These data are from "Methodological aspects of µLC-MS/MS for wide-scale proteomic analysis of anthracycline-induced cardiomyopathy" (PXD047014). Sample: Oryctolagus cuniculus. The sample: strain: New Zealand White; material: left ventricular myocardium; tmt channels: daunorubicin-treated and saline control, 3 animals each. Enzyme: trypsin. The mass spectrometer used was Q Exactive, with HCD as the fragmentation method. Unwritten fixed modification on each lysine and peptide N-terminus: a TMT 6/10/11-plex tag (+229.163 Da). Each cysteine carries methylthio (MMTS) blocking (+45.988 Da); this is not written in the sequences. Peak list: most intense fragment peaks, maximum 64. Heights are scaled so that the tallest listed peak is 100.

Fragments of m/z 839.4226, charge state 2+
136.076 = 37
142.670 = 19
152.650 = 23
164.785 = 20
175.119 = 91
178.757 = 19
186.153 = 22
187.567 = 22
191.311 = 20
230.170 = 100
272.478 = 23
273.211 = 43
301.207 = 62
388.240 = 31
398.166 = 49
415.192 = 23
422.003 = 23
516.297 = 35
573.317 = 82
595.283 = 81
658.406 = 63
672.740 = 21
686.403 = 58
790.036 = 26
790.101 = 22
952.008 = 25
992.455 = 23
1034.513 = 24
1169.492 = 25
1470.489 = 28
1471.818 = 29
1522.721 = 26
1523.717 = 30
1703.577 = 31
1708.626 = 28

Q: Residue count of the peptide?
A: 15 residues.

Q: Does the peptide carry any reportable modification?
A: No.

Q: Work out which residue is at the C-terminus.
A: R, that is, arginine.

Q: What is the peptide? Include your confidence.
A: ASGAGLPGGADYQER, probability 0.99

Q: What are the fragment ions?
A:
- y1, 175.119
- y4, 595.283
- b1, 301.207
- b2, 388.240
- b4, 516.297
- b5, 573.317
- b6, 686.403
- y3-NH3, 415.192
- a1, 273.211
- a6, 658.406
- internal PGGAD, 398.166
- Imm-Y, 136.076
- tag ion, 230.170

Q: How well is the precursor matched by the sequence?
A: m/z (calc) = 839.4233; error = -0.9 ppm.

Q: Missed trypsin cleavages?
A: Missed cleavages: none.

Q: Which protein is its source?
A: LIM domain binding 3 (LDB3, A0A5F9D453), residues 206 to 220.

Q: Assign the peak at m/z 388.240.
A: The annotation at m/z 388.240 is b2, which stands for the first 2 residues (AS), charge 1+.